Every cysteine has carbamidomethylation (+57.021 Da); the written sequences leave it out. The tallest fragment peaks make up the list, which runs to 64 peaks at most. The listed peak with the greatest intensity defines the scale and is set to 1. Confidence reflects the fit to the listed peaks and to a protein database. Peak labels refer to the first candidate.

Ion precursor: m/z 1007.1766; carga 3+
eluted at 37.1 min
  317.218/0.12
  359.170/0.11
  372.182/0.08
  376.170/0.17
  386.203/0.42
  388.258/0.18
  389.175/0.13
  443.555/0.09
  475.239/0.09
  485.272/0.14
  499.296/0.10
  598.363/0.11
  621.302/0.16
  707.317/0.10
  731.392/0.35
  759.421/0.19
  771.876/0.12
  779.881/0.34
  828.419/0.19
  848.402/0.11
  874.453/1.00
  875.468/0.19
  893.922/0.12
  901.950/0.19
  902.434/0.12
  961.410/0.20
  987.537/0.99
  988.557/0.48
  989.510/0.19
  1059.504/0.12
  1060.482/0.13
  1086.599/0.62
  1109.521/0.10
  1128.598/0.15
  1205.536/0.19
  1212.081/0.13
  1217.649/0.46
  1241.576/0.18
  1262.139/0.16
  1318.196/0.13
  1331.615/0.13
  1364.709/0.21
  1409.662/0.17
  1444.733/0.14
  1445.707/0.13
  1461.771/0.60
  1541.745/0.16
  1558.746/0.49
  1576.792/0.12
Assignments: y3 +GLK = 317.218, y4 +A = 388.258, y7 +ELE = 759.421, y8 +N[+0.9840] = 874.453, y9 +L = 987.537, y10 +V = 1086.599, y11 +M = 1217.649, y12 +F = 1364.709, y13 +P = 1461.771, y13 2+ = 731.392, b4 = 386.203, b5 +L = 499.296, b6 +V = 598.363, b13 = 1331.615, b14 +I = 1444.733, b15 +N = 1558.746, b15 2+ = 779.881, b16 2+ +P = 828.419, b17 2+ +F = 901.950, y9-H2O 2+ = 485.272, b15-NH3 = 1541.745, internal NPF = 359.170, internal PFM = 376.170, internal PFMV = 475.239
Top hit: ISNALVSDKGEGCINPFMVLN[+0.9840]ELEAGLK
Probability: 98%
Modified residues: deamidation on N21
Elemental formula: C131H215N33O44S2
Calculated monoisotopic mass: 3018.5042 Da
Error: +1.2 ppm
Intensity explained: 66%
Backbone bonds with an ion: 14 of 27
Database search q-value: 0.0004
Source protein: PrkA protein (prkA, Q1D060)
Organism: Myxococcus xanthus

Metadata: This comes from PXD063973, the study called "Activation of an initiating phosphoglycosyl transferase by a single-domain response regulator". The biological material was derived from Myxococcus xanthus DK 1622. Recorded for this sample: strain: DK1622 background; material: cells. Proteolysis: trypsin. MS instrument: Orbitrap Exploris 480 | fragmentation: HCD.